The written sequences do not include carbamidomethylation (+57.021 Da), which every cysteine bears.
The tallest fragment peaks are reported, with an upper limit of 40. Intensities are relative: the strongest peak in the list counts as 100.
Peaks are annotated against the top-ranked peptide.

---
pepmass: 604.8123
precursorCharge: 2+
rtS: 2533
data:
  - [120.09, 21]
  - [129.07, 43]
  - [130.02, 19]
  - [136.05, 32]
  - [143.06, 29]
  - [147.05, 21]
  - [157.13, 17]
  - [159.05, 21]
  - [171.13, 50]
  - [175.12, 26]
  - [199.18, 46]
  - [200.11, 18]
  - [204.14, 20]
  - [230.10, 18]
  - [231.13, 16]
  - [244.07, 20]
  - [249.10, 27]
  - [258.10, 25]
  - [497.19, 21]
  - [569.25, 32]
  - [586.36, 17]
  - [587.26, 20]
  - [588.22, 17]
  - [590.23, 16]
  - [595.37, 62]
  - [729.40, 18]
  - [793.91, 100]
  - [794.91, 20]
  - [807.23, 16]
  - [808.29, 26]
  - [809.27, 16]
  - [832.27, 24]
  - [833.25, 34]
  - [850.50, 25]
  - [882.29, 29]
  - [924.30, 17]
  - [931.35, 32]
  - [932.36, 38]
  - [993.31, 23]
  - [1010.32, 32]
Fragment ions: 120.09 [imm(F)]; 129.07 [y1-H2O]; 147.05 [y1]; 171.13 [a2]; 199.18 [b2]; 204.14 [y2]; 595.37 [p-H2O++]; 882.29 [y8]; 993.31 [y9-NH3]; 1010.32 [y9]
Interpretation: VVQDDTSFIGK
Estimated confidence: probable
Mods: none | Monoisotopic mass: 1207.6085 Da | Share of listed intensity explained: 31% | Cleavages seen: 4 of 10 | Organism: Exaiptasia diaphana | Order not fixed by the main ion series: D4-I9

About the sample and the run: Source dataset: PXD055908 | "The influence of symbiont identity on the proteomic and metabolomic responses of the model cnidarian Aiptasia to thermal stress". The sample comes from Exaiptasia diaphana. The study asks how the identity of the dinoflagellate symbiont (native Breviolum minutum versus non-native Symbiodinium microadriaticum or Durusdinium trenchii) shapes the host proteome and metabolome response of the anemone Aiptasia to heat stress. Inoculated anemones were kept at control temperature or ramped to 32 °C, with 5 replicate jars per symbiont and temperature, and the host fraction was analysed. Cleavage enzyme: trypsin. Run on Orbitrap Fusion Lumos, fragmented with HCD. MS2 resolution: low (0.5 m/z tolerance).